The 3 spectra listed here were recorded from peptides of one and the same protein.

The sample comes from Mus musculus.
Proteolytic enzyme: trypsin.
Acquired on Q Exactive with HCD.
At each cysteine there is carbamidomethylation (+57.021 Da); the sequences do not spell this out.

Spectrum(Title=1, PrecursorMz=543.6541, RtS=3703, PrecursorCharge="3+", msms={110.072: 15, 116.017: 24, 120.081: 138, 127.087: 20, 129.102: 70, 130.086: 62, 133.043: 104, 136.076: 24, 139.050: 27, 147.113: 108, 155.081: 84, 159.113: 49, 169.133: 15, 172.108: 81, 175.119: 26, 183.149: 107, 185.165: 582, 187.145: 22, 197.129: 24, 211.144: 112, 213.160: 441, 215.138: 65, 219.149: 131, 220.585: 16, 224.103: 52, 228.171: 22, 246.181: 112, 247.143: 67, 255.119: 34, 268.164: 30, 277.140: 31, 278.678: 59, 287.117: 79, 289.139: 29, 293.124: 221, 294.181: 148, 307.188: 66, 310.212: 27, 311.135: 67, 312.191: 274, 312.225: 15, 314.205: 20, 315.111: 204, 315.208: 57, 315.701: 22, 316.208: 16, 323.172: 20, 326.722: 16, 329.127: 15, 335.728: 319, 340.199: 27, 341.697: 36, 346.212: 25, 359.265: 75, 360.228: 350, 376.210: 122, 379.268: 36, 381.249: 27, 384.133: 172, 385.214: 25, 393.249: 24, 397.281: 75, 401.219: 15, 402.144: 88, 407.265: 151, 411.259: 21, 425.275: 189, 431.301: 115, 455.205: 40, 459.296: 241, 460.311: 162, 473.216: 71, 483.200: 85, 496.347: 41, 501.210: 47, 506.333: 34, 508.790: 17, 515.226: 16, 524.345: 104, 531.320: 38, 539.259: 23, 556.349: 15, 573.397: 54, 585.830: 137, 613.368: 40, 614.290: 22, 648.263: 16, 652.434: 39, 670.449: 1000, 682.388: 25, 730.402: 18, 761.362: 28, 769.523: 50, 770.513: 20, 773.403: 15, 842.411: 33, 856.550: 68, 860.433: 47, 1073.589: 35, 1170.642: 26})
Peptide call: IVFVPGCSVPLTIVK - very high
Ions assigned: imm(F) at 120.081; int PG-28 at 127.087; y1-18 at 129.102; y1-17 at 130.086; imm(C(cam)) at 133.043; y1 at 147.113; int PG at 155.081; int VP-28 at 169.133; int PL-28 at 183.149; a2 at 185.165; int LT-28 at 187.145; int VP at 197.129; int PL at 211.144; b2 at 213.160; int LT at 215.138; int VF-28 at 219.149; y2-18 at 228.171; y2 at 246.181; int VF at 247.143; int PLT-18 at 294.181; int VPL at 310.212; int PLT at 312.191; int TIV at 314.205; int PGC at 315.111; y6-18^2 at 326.722; y6^2 at 335.728; int VFV at 346.212; y3 at 359.265; b3 at 360.228; int FVPG at 401.219; int PGCS at 402.144; int VPLT at 411.259; int PLTI at 425.275; a4 at 431.301; b4 at 459.296; y4 at 460.311; int PGCSV at 501.210; y9^2 at 508.790; int PLTIV at 524.345; b5 at 556.349; y5 at 573.397; y11^2 at 585.830; b6 at 613.368; y6-18 at 652.434; y6 at 670.449; y7 at 769.523; b7 at 773.403; y8 at 856.550; b8 at 860.433

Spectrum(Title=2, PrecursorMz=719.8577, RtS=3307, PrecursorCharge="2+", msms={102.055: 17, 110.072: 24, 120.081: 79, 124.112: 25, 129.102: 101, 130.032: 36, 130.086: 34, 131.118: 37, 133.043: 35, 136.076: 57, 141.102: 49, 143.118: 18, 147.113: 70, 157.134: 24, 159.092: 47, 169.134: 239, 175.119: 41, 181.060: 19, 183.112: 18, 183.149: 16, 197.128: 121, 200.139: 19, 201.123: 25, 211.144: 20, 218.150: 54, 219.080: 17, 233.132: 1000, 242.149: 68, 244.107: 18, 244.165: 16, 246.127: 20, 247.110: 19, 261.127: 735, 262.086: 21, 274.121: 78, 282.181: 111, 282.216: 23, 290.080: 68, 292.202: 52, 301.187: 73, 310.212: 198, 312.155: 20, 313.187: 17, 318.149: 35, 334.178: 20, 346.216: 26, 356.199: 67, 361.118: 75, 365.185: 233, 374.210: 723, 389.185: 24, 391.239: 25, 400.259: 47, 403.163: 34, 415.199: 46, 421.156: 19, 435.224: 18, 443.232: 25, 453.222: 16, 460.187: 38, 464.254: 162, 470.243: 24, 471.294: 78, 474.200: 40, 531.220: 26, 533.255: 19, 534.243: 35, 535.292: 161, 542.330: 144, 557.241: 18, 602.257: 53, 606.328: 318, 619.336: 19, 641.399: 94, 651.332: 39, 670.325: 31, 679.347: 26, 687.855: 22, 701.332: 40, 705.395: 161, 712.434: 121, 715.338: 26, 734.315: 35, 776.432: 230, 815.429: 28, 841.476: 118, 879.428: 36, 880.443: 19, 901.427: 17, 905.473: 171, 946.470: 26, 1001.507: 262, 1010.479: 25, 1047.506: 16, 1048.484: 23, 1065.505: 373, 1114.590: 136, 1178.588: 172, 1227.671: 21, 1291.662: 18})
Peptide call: M(ox)LLCEAVAAVM(ox)AK - very high
Ions assigned: imm(E) at 102.055; y1-18 at 129.102; y1-17 at 130.086; imm(C(cam)) at 133.043; y1 at 147.113; b2-64 at 197.128; y2-18 at 200.139; y2-17 at 201.123; y2 at 218.150; int M(ox)A at 219.080; a2 at 233.132; int AVA at 242.149; int LC-28 at 246.127; int VM(ox) at 247.110; b2 at 261.127; int CE-28 at 262.086; int LC at 274.121; int CE at 290.080; y3-64 at 301.187; b3-64 at 310.212; int AVAA at 313.187; int AVM(ox) at 318.149; a3 at 346.216; b3-18 at 356.199; int CEA at 361.118; y3 at 365.185; b3 at 374.210; int AAVM(ox) at 389.185; int LCE at 403.163; int CEAV at 460.187; y4 at 464.254; b4-64 at 470.243; y5-64 at 471.294; int LCEA at 474.200; y10^2 at 533.255; b4 at 534.243; y5 at 535.292; y6-64 at 542.330; y6 at 606.328; y7-64 at 641.399; b6-64 at 670.325; precursor-64^2 at 687.855; y7 at 705.395; y8-64 at 712.434; b6 at 734.315; y8 at 776.432; y9-64 at 841.476; y9 at 905.473; y10-64 at 1001.507; y10-17 at 1048.484; y10 at 1065.505; y11-64 at 1114.590; y11 at 1178.588; y12-64 at 1227.671; y12 at 1291.662

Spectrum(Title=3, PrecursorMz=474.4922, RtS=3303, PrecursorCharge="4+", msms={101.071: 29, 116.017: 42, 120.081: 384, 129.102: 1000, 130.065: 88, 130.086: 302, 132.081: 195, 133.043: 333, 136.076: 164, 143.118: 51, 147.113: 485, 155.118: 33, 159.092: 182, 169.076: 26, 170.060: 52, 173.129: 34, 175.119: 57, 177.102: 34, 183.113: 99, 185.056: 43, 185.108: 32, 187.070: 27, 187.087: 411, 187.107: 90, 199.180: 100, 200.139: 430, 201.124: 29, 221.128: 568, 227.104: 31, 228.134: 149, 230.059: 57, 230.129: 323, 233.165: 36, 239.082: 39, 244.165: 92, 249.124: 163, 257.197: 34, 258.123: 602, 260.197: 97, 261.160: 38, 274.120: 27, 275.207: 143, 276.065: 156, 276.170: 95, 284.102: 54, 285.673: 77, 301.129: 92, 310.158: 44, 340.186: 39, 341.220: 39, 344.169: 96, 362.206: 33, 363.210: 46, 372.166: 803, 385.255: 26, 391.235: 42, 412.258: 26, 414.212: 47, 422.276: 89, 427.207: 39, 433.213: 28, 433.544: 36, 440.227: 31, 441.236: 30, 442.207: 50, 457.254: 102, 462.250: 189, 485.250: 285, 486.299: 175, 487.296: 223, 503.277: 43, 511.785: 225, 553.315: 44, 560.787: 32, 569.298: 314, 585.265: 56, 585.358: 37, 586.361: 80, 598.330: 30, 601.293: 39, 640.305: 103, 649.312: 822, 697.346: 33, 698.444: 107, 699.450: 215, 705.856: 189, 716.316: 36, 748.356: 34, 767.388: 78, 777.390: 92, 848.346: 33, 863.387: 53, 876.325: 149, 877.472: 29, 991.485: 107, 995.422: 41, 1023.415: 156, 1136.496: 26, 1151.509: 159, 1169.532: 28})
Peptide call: AWNLICDVSREEFKK - very high
Ions assigned: imm(F) at 120.081; y1-18 at 129.102; y1-17 at 130.086; imm(C(cam)) at 133.043; y1 at 147.113; imm(W) at 159.092; int VS at 187.107; int NL-28 at 200.139; int NL at 228.134; a2 at 230.129; y2-18 at 257.197; b2 at 258.123; int IC at 274.120; y2 at 275.207; int CD at 276.065; int FK at 276.170; int WN at 301.129; int NLI at 341.220; a3 at 344.169; b3 at 372.166; int WNL at 414.212; y3 at 422.276; y10^3 at 433.213; y10^3 isotope at 433.544; a4 at 457.254; y7^2 at 462.250; b4 at 485.250; y8-17^2 at 503.277; y8^2 at 511.785; y9-17^2 at 560.787; y9^2 at 569.298; b5 at 598.330; y10-18^2 at 640.305; y10^2 at 649.312; y11-17^2 at 697.346; y11^2 at 705.856

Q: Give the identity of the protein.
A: Arginine--tRNA ligase, cytoplasmic (Rars1, Q9D0I9).

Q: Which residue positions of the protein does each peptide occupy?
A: AWNLICDVSREEFKK (307-321), IVFVPGCSVPLTIVK (363-377), MLLCEAVAAVMAK (635-647).

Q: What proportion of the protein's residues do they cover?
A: Sequence coverage is 7% (43 of 660 residues).